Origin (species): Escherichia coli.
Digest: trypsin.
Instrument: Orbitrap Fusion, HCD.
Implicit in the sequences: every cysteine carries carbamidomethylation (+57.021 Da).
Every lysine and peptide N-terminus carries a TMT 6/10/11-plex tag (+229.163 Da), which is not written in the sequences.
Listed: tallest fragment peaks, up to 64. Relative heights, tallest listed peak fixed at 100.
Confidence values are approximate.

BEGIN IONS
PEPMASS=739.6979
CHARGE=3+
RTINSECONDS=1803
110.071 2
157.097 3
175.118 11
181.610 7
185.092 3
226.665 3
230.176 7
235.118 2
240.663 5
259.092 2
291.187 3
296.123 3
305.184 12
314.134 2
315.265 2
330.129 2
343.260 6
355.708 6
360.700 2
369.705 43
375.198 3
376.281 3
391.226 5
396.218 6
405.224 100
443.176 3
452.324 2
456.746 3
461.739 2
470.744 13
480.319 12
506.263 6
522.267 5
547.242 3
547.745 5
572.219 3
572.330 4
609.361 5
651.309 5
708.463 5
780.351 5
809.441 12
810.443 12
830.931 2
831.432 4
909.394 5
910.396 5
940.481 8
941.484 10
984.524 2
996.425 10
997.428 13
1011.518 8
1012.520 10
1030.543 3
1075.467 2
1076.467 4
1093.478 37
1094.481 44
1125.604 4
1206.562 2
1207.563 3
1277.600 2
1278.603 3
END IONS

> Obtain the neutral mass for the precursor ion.
2216.072 Da, where the mass equals 3 times (m/z − 1.00728).

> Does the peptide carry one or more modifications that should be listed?
None.

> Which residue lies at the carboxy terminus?
That is arginine (R).

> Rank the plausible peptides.
LHEEAMALPSEEEFAER
Match confidence: 99%
Lower-ranked matches: none

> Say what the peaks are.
{"110.071": "imm. H", "157.097": "int(PS-CO)", "175.118": "y1", "185.092": "int(PS)", "240.663": "b2++", "259.092": "int(EE)", "296.123": "int(PSE-H2O)", "305.184": "b3++", "314.134": "int(PSE)", "315.265": "a1", "330.129": "int(EEA)", "343.260": "b1", "360.700": "b4-H2O++", "369.705": "b4++", "375.198": "y3", "396.218": "b5-H2O++", "405.224": "b5++", "443.176": "int(PSEE)", "452.324": "a2", "461.739": "b6-H2O++", "470.744": "b6++", "480.319": "b2", "506.263": "b7++", "522.267": "y4", "547.242": "y9++", "572.219": "int(PSEEE)", "609.361": "b3", "651.309": "y5", "780.351": "y6", "809.441": "b5", "909.394": "y7", "910.396": "y7 iso1", "940.481": "b6", "996.425": "y8", "997.428": "y8 iso1", "1011.518": "b7", "1012.520": "b7 iso1", "1075.467": "y9-H2O", "1076.467": "y9-NH3", "1093.478": "y9", "1094.481": "y9 iso1", "1206.562": "y10", "1277.600": "y11", "1278.603": "y11 iso1"}